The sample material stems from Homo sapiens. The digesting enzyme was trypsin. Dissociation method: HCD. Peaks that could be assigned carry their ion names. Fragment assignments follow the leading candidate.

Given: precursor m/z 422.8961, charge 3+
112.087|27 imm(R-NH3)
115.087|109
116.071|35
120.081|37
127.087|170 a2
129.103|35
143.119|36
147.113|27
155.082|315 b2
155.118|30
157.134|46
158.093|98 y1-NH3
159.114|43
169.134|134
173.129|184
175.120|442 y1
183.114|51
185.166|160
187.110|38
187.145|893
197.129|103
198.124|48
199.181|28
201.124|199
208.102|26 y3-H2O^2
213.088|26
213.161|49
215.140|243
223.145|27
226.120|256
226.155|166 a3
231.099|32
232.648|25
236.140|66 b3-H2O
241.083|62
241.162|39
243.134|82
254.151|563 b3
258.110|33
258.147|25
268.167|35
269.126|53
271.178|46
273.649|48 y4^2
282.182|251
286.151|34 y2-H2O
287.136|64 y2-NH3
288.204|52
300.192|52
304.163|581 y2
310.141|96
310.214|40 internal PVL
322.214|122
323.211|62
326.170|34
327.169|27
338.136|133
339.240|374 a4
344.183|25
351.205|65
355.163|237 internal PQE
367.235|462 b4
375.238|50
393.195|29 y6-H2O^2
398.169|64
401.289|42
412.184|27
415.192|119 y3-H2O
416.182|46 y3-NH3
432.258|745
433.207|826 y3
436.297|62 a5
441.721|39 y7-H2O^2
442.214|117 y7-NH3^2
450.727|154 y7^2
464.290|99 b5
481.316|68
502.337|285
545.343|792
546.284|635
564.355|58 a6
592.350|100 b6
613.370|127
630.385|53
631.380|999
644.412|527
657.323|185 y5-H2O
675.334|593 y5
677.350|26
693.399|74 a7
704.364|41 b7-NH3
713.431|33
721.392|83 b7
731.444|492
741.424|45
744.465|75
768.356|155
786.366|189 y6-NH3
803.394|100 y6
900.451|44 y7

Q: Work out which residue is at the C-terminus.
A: It is arginine (R).

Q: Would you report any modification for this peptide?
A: None to report.

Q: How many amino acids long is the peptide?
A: Peptide length = 11 residues.

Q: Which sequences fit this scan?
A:
1. GPVLPQELEER [very strong]

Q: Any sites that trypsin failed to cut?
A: Count: 0.

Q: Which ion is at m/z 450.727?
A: m/z 450.727 is identified as y7^2, representing the last 7 residues (PQELEER), charge 2+.

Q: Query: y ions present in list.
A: y1, y2, y3, y4, y5, y6 and y7.